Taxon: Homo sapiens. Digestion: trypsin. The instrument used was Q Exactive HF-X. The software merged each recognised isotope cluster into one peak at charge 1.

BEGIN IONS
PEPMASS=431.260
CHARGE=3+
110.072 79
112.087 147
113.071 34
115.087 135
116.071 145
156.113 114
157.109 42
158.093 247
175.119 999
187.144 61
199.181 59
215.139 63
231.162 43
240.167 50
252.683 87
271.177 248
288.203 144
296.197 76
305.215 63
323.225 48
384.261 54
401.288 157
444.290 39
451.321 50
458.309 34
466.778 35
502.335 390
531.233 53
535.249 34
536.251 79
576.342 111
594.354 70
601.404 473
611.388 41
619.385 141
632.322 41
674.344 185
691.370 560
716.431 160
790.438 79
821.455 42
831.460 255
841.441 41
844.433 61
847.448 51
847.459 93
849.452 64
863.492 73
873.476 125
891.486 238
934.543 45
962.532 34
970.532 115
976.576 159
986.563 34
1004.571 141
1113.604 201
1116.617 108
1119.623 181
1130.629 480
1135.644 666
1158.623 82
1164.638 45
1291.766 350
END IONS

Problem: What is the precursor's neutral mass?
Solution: 1290.758 Da [(m/z − 1.00728) × 3].

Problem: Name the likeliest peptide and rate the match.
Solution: (+304.21)-RDDVTLLR (confident, 99%)

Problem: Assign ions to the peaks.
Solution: 175.119: y1; 288.203: y2; 401.288: y3; 502.335: y4; 601.404: y5; 716.431: y6; 831.460: y7; 231.162: b1++; 576.342: b2; 691.370: b3; 790.438: b4; 891.486: b5; 1004.571: b6; 157.109: y1-H2O; 158.093: y1-NH3; 271.177: y2-NH3; 384.261: y3-NH3; 674.344: b3-NH3; 873.476: b5-H2O; 986.563: b6-H2O; 863.492: a5; 976.576: a6; 1291.766: precursor; 187.144: internal-TL-CO; 215.139: internal-TL; 112.087: immonium R-NH3; 305.215: intact tag

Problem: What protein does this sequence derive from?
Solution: Early endosome antigen 1 (EEA1, Q15075), residues 82 to 89.

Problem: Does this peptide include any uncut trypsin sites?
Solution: Yes; the enzyme missed 1, after R1.